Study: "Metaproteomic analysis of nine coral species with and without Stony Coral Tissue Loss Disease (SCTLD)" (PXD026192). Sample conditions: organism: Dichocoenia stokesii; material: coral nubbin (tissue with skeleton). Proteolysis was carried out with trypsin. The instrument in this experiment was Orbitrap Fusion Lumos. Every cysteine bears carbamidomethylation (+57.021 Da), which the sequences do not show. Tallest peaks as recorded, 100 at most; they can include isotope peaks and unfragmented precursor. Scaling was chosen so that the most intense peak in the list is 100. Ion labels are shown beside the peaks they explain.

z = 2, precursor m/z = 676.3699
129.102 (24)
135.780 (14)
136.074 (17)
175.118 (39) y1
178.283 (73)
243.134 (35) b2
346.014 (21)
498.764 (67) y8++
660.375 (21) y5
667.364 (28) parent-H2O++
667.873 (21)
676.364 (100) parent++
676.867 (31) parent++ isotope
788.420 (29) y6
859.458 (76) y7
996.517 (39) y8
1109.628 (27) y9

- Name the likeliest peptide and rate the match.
  #1 ELLHAQEEVKR, probability 99%

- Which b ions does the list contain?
  b2.

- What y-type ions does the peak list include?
  y1, y5, y6, y7, y8 and y9.

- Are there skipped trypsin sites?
  Missed after K10; count 1.